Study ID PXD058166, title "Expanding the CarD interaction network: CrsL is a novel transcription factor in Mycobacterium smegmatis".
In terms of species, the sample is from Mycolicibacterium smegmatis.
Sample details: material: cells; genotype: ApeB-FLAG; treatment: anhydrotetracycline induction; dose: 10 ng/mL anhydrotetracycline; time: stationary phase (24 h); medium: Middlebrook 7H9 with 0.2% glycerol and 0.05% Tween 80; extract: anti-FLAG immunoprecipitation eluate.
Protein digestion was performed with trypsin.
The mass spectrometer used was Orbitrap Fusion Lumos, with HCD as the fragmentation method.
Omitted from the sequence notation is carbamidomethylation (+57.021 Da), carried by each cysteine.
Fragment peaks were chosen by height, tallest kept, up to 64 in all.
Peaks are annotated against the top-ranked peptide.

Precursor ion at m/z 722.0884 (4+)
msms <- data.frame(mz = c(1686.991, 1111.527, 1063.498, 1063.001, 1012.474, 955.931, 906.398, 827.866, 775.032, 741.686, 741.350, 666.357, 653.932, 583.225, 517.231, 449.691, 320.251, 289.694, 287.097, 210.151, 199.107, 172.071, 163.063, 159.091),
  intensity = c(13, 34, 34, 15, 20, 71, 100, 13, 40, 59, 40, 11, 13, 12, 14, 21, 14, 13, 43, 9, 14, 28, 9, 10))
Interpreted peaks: 666.357 -> y5+; 906.398 -> y15++; 955.931 -> y16++; 1012.474 -> y17++; 1063.001 -> y18++; 1111.527 -> y19++; 741.350 -> y19+++; 775.032 -> y20+++; 172.071 -> b2+; 287.097 -> b3+; 199.107 -> int(TP); 741.686 -> y19+++ iso1; 1063.498 -> y18++ iso1
Rank 1: NGDYITPTIVGTGEHDYDRDLNYTR
Match confidence: 90%
Runners-up: none
Mods: none
Protein match: Propane 2-monooxygenase, hydroxylase component small subunit (mimC, I7FA35)